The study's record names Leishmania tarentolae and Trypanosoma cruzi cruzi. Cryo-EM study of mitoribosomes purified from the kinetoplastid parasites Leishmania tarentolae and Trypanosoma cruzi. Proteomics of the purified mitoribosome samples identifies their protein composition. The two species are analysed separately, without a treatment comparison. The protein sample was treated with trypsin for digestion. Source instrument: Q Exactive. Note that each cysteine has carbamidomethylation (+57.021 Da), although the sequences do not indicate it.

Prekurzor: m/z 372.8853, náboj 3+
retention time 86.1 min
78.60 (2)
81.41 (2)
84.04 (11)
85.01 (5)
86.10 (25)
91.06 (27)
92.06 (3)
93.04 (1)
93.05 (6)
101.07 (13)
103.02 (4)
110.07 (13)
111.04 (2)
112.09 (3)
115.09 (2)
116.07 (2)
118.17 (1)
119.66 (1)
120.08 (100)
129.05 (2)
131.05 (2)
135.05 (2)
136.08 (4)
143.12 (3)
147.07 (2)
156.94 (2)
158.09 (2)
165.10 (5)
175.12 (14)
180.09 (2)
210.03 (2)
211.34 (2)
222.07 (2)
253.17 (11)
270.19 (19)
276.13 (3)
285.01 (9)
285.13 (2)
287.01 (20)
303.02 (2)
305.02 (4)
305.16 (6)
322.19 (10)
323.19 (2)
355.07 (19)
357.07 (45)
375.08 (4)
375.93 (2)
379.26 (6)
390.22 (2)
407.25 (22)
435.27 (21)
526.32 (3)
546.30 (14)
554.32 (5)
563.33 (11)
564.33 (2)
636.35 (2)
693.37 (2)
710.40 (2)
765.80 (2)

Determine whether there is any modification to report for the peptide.
Nope.

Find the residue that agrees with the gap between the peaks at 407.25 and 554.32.
It works out to 147.07, which fits phenylalanine (F) (residue mass 147.07).

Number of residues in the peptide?
It contains 8 residues.

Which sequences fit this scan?
LRHFQLFR
Confidence in the match: 99%

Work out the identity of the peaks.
{"84.04": "Imm-Q-NH3", "86.10": "Imm-L/I", "101.07": "Imm-Q", "110.07": "Imm-H", "112.09": "Imm-R-NH3", "120.08": "Imm-F", "158.09": "y1-NH3", "175.12": "y1", "253.17": "b2-NH3", "270.19": "b2", "276.13": "internal-FQ", "305.16": "y2-NH3", "379.26": "a3", "390.22": "b3-NH3", "407.25": "b3", "435.27": "y3", "546.30": "y4-NH3", "554.32": "b4", "563.33": "y4", "693.37": "y5-NH3", "710.40": "y5"}

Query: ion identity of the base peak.
The annotation at m/z 120.08 is Imm-F, which stands for the immonium ion of phenylalanine.

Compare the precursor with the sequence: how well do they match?
Referenced to the computed m/z of 372.8857, the error is -1.0 ppm.

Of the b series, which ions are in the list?
b2, b3 and b4.